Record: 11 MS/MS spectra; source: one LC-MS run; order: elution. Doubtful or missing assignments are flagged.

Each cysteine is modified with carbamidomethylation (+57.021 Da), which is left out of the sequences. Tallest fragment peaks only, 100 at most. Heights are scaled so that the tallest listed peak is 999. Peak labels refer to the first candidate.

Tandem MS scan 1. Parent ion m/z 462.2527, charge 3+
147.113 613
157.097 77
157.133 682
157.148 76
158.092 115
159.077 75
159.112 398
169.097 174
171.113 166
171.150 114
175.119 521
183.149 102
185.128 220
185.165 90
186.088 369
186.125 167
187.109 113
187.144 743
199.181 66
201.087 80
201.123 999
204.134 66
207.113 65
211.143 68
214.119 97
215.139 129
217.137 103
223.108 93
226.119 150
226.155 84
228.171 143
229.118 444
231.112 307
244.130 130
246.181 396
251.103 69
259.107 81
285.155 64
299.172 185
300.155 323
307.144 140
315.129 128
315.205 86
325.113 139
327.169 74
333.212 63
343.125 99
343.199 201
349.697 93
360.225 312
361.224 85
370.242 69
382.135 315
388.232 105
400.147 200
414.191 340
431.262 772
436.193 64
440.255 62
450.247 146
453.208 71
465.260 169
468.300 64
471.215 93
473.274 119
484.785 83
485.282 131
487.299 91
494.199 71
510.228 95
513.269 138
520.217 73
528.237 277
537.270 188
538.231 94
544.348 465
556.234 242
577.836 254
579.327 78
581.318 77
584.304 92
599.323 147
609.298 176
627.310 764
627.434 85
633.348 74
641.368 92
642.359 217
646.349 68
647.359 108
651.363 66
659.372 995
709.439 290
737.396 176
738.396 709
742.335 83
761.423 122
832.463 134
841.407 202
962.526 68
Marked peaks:
147.113  y1+ +K
246.181  y2+ +V
360.225  y3+ +N
431.262  y4+ +A
544.348  y5+ +L
659.372  y6+ +D
228.171  b2+ +VK
315.205  b3+ +S
244.130  b5++ +DG
627.310  b7+ +T(-18.01)G
841.407  b9+ +VD
513.269  b11++ +LA
343.199  y3-NH3+
641.368  y6-H2O+
211.143  b2-NH3+
609.298  b7-H2O+
285.155  int ANV
299.172  int LAN
300.155  int DLA
343.125  int SDGT(-18.01)
Peptide: VKSDGT(-18.01)GVDLANVK
Probability: 0.65
Other possibilities: VKSD(-18.01)GTGVDLANVK (0.15); VKS(-18.01)DGTGVDLANVK (0.05); something unlisted (0.15)
The doubt is over which residue is modified.
Species: Cupriavidus metallidurans

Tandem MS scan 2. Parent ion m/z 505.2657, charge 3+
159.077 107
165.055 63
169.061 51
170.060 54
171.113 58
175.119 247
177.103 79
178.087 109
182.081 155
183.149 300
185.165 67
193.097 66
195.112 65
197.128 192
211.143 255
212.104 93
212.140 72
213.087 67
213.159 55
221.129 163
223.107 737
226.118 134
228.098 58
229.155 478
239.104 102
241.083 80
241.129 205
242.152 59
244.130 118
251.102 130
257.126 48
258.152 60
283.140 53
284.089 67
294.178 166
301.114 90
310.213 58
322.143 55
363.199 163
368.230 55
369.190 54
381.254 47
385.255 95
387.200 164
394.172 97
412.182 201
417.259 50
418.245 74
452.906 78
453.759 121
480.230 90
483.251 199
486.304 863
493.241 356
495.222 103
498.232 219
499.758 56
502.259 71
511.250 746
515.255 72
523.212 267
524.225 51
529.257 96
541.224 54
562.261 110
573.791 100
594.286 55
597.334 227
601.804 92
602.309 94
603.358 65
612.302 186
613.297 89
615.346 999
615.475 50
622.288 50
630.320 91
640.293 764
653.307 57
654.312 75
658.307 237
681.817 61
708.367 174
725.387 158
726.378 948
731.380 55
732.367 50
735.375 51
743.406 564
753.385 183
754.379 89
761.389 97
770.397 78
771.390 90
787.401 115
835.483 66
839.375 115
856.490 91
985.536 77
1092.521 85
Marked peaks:
229.155  y2+ +PL
385.255  y3+ +R
486.304  y4+ +T
615.346  y5+ +E
743.406  y6+ +Q
856.490  y7+ +I
985.536  y8+ +E
529.257  b5+
658.307  b6+ +E
771.390  b7+ +I
211.143  y2-H2O+
368.230  y3-NH3+
597.334  y5-H2O+
725.387  y6-H2O+
726.378  y6-NH3+
363.199  y6-H2O++
169.061  b2-H2O+
284.089  b3-H2O+
412.182  b4-H2O+
511.250  b5-H2O+
640.293  b6-H2O+
753.385  b7-H2O+
159.077  a2+
242.152  int IQ
244.130  int DK
369.190  int ETR-H2O
387.200  int ETR
515.255  int QETR
Peptide: EGDKVEIQETRPL
Probability: 0.99
Intensity explained: 50% | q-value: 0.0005 | Species: Cupriavidus metallidurans | Cleavage: one end was not made by the enzyme | Order not fixed by the main ion series: E1-V5, P12-L13

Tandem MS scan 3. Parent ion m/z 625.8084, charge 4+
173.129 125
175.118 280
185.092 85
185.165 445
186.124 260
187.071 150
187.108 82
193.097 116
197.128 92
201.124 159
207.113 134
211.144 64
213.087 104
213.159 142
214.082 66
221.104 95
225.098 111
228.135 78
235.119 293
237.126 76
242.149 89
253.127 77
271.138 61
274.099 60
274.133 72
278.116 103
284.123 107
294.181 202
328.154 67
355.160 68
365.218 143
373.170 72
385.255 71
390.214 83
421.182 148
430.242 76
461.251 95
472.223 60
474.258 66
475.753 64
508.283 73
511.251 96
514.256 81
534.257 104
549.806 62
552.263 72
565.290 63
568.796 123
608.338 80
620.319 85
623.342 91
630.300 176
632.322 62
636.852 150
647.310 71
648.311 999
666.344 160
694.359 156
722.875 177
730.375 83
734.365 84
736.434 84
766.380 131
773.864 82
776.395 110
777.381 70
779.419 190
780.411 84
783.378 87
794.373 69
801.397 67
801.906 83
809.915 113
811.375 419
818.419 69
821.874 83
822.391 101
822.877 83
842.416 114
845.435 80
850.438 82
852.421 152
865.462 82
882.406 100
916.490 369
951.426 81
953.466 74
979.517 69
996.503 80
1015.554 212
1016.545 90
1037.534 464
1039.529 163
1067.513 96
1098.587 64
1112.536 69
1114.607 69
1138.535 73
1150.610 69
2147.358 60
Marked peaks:
294.181  y2+ +FK
365.218  y3+ +A
565.290  y5+ +AE
666.344  y6+ +T
779.419  y7+ +L
390.214  y7++
916.490  y8+ +H
1015.554  y9+ +V
508.283  y9++
1114.607  y10+ +V
608.338  y11++ +T
636.852  y12++ +G
694.359  y13++ +N(+0.98)
722.875  y14++ +G
766.380  y15++ +S
809.915  y16++ +S
845.435  y17++ +A
235.119  b2+ +HP
421.182  b4+ +GE
534.257  b5+ +L
648.311  b6+ +N
811.375  b7+ +Y
882.406  b8+ +A
801.397  y16-NH3++
274.133  b3-H2O+
630.300  b6-H2O+
951.426  b9-H2O+
783.378  a7+
284.123  int PGE
373.170  int N(+0.98)GTV
511.251  int PGELN
Peptide: HPGELNYASSGN(+0.98)GTVVHLTAEAFK
Probability: 0.99
Intensity explained: 42% | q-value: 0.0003 | Species: Cupriavidus metallidurans | Order not fixed by the main ion series: H1-P2, G3-E4, A20-E21, F23-K24

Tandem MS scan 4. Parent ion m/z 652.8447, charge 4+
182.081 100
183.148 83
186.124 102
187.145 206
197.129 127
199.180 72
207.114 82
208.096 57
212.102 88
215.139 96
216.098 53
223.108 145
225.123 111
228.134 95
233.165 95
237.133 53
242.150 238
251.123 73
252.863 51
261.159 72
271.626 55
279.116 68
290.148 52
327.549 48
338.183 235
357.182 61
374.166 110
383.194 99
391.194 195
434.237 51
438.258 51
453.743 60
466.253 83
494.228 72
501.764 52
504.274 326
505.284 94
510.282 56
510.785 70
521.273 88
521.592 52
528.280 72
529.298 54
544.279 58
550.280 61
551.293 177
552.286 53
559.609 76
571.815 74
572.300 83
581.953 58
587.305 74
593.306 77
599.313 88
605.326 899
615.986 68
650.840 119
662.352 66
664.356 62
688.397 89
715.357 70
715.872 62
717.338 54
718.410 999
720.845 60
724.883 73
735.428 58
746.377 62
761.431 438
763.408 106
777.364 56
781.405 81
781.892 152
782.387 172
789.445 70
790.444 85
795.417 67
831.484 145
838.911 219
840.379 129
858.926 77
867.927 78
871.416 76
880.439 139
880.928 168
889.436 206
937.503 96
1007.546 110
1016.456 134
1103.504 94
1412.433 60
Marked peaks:
290.148  y2+ +DR
391.194  y3+ +T
504.274  y4+ +I
605.326  y5+ +T
718.410  y6+ +I
831.484  y7+ +I
528.280  b5+
453.743  b9++
571.815  b11++ +VH
650.840  b13++ +AS
434.237  b13+++
781.892  b15++ +FN(+0.98)
521.592  b15+++
838.911  b16++ +N
559.609  b16+++
889.436  b17++ +T
374.166  y3-NH3+
587.305  y5-H2O+
572.300  y10-H2O++
724.883  y13-H2O++
715.872  b14-NH3++
880.439  b17-H2O++
880.928  b17-NH3++
187.145  int TI-CO
197.129  int TI-H2O
215.139  int TI
216.098  int NT
237.133  int HV
242.150  int GIA
782.387  b15++ isotope
Peptide: KNVADGIAHVHASFN(+0.98)NTIITITDR
Probability: 0.75
Other possibilities: KNVADGIAHVHASFNN(+0.98)TIITITDR (0.15)
The doubt is over which residue is modified.
Species: Cupriavidus metallidurans

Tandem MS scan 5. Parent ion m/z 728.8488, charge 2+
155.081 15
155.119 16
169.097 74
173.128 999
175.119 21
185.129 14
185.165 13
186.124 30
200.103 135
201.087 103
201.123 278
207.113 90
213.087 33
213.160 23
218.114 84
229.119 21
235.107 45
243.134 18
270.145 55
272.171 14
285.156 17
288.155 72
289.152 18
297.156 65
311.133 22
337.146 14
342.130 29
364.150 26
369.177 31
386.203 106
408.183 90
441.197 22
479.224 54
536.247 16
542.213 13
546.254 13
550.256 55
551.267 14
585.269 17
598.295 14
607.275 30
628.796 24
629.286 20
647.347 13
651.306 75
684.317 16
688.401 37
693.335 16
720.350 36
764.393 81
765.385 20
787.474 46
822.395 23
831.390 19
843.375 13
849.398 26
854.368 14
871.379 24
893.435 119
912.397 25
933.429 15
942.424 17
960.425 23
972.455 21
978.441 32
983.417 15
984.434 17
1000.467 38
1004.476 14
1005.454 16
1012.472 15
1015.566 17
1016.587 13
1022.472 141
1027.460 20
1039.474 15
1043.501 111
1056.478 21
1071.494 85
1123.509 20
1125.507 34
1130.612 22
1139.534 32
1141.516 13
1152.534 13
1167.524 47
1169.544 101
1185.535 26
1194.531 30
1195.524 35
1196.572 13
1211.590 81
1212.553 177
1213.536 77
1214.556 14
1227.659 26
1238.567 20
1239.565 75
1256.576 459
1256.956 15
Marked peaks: no ion series assigned
Peptide: not identified

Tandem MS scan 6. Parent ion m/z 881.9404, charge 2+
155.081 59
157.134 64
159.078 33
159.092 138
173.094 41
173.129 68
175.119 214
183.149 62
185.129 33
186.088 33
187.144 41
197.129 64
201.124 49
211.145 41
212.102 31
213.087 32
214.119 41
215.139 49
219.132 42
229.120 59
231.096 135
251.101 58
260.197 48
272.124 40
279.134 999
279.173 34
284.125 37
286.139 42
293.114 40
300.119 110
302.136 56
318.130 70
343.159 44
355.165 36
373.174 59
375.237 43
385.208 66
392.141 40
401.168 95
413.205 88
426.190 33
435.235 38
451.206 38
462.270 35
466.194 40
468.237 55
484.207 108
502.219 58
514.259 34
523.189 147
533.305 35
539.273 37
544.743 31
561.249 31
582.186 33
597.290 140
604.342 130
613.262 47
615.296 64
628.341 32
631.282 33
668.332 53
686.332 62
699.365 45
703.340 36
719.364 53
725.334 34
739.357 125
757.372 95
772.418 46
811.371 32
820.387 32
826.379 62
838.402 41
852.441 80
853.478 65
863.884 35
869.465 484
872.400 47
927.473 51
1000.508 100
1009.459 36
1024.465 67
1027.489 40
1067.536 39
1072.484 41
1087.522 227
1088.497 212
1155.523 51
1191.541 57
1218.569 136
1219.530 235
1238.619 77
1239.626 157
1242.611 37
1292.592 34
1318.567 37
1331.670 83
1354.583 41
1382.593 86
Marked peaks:
175.119  y1+ +R
772.418  y6+
869.465  y7+ +P
435.235  y7++
1000.508  y8+ +M
1218.569  y10+ +MS
1331.670  y11+ +L
231.096  b2+ +TE
318.130  b3+ +S
1087.522  b10+
852.441  y7-NH3+
757.372  y13-H2O++
213.087  b2-H2O+
300.119  b3-H2O+
413.205  b4-H2O+
159.092  imm. W
Peptide: TESILMSMPPQVSWR picked at isotope +1
Probability: 0.99
Intensity explained: 27% | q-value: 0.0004 | Species: Cupriavidus metallidurans | Order not fixed by the main ion series: T1-E2, M6-S7, Q11-W14

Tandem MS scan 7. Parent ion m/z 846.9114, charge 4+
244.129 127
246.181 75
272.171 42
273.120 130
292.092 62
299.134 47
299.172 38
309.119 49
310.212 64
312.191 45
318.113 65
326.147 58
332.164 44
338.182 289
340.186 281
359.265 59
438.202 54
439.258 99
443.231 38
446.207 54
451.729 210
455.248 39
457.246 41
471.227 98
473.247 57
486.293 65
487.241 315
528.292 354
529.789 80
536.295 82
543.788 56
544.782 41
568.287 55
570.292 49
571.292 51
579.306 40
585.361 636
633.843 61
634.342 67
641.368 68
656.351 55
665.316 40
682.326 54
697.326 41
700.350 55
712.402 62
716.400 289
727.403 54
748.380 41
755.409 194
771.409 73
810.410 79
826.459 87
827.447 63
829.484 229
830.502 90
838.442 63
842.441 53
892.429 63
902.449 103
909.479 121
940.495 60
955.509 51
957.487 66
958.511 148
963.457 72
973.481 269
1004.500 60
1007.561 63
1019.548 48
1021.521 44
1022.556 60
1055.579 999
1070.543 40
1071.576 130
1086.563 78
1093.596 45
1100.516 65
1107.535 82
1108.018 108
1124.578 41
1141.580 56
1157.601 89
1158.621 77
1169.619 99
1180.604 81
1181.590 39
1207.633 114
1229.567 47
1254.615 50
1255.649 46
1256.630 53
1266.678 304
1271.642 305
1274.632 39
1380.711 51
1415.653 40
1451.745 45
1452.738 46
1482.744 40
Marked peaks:
338.182  y2+ +YR
892.429  y6+
963.457  y7+ +A
1100.516  y8+ +H
1229.567  y9+ +E
1415.653  y10+ +W
1107.535  y17++
273.120  b3+ +SNA
438.202  y6-NH3++
326.147  b4-H2O+
Peptide: SNAATPLTTDAKPLLTCDVWEHAYYIDYR
Probability: 0.90
Intensity explained: 9% | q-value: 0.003 | Species: Cupriavidus metallidurans | Cleavage: one end was not made by the enzyme | Order not fixed by the main ion series: S1-A3, A4-K12, P13-V19, Y24-D27, Y28-R29

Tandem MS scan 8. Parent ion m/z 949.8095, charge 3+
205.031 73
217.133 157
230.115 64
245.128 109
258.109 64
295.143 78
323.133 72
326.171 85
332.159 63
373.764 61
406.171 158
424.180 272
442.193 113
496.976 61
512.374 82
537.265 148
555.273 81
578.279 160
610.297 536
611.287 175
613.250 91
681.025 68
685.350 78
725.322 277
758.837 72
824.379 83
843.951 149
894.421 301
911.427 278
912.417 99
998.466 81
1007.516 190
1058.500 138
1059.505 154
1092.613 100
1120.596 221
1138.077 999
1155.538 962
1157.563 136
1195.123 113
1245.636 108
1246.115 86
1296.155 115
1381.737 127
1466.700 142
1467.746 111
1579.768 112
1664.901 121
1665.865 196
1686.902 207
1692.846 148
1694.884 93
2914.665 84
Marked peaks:
610.297  y6+
725.322  y7+ +N(+0.98)
824.379  y8+ +V
911.427  y9+ +S
1058.500  y10+ +F
1155.538  y11+ +P
578.279  y11++
1381.737  y13+ +LI
1138.077  y21++
258.109  b3+ +EGA
1466.700  b14+
1579.768  b15+ +L
442.193  b5-H2O+
555.273  b6-H2O+
230.115  a3+
217.133  int PF-CO
245.128  int PF
332.159  int PFS
1059.505  y10+ isotope
Peptide: EGATTLPALPRDEDLIPFSVN(+0.98)GGSSFR
Probability: 0.90
Intensity explained: 52% | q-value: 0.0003 | Species: Cupriavidus metallidurans | Order not fixed by the main ion series: E1-A3, T4-L6, P7-D14, G22-R27

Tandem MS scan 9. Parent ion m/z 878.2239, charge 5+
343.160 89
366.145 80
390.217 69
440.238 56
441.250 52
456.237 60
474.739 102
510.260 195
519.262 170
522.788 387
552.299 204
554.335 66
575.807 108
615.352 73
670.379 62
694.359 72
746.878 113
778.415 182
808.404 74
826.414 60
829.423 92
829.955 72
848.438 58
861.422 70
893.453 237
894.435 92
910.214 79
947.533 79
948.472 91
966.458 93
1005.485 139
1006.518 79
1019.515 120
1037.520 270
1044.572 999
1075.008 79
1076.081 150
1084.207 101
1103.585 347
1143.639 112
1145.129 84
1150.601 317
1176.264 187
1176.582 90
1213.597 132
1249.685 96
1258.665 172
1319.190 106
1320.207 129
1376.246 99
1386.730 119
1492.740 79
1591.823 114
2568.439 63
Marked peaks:
615.352  y5+
778.415  y6+ +Y
893.453  y7+ +D
1006.518  y8+ +L
1103.585  y9+ +P
552.299  y9++
1076.081  y21++
1319.190  y25++
Peptide: NDCTLEQYLDCSHIFMAHSGGAGRPAPALIPLDYALQQR picked at isotope +1
Probability: 0.60
Other possibilities: something unlisted (0.40)

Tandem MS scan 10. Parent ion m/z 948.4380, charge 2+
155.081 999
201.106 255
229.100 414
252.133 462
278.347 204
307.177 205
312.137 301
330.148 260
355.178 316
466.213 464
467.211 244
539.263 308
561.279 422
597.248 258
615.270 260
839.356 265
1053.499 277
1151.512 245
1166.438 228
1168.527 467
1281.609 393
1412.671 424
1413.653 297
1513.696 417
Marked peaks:
561.279  y4+
839.356  y6+ +YD
1053.499  y8+ +TL
1168.527  y9+ +D
1281.609  y10+ +I
1513.696  y12+ +TM
155.081  b2+ +PG
252.133  b3+ +P
615.270  b6+ +MTM
1151.512  y9-NH3+
466.213  b5-H2O+
597.248  b6-H2O+
201.106  int PM-CO
229.100  int PM
312.137  int PMT-H2O
330.148  int PMT
Peptide: PGPMTMIDTLYDNHYK
Probability: 0.99
Intensity explained: 73% | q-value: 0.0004 | Species: Cupriavidus metallidurans | Cleavage: one end was not made by the enzyme | Order not fixed by the main ion series: P1-G2, T5-M6, T9-L10, Y11-D12, N13-K16

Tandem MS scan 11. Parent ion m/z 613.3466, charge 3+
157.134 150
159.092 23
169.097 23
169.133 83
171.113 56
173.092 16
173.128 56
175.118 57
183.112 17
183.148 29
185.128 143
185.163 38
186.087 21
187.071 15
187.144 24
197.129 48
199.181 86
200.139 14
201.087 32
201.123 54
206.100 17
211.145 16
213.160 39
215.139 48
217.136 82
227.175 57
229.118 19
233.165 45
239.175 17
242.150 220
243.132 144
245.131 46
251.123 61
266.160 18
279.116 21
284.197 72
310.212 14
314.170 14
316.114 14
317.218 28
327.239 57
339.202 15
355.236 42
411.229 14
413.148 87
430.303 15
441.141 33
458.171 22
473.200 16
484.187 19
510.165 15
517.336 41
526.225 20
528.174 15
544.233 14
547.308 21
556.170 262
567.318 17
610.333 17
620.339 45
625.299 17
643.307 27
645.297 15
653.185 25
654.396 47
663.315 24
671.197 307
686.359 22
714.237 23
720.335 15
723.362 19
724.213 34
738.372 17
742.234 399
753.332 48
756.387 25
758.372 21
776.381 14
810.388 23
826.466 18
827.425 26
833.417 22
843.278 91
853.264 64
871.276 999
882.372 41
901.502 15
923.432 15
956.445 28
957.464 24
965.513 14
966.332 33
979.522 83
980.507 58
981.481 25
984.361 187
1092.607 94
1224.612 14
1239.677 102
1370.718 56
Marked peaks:
317.218  y3+ +GLK
430.303  y4+ +L
517.336  y5+ +S
654.396  y6+ +H
979.522  y9+ +N(-17.03)DI
1092.607  y10+ +I
1239.677  y11+ +F
620.339  y11++
1370.718  y12+ +M
185.128  b2+ +IA
242.150  b3+ +G
355.236  b4+ +L
157.134  a2+
327.239  a4+
Peptide: IAGLLMFIN(-17.03)DIHSLGLK
Probability: 0.70
Other possibilities: something unlisted (0.30)

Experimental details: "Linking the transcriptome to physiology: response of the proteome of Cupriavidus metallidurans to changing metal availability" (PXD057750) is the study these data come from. Derived from Cupriavidus metallidurans CH34. Recorded for this sample: medium: Tris-buffered mineral salt medium with sodium gluconate. Enzyme: trypsin. The peptide ions were fragmented by HCD; the mass spectrometer was Orbitrap Exploris 480.